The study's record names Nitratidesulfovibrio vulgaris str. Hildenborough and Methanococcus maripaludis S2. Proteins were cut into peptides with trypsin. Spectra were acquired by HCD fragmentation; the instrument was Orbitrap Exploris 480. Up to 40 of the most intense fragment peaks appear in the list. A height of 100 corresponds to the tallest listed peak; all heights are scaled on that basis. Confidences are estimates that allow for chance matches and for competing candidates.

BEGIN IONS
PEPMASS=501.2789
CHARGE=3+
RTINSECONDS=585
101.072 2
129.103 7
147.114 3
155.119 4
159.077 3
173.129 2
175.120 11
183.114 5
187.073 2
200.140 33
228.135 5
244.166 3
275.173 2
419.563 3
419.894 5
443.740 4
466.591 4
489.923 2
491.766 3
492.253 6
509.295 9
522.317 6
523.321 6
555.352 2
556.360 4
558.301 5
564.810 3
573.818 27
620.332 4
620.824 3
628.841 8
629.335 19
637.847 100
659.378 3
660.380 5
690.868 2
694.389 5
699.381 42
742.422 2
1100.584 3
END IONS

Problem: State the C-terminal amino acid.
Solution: Arginine, i.e. R.

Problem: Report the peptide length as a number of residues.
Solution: 12 residues.

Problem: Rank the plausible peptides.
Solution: NIQETTRENLKR
Estimated confidence: almost certain, 99%
Other contenders: none

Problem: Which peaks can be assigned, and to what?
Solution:
637.847,y10^2
200.140,a2
573.818,y9^2
629.335,y10-NH3^2
175.120,y1
509.295,y8^2
628.841,y10-H2O^2
694.389,y11^2
228.135,b2
564.810,y9-H2O^2
101.072,Imm-Q

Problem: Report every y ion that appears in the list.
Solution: y1, y8, y9, y10 and y11.

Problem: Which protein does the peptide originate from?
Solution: Methyl-accepting chemotaxis protein (DVU_1884, Q72AV6, Nitratidesulfovibrio vulgaris), residues 692 to 703.

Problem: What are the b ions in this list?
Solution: b2.

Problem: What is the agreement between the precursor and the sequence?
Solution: Since the calculated m/z is 501.2742, the error works out to +9.3 ppm.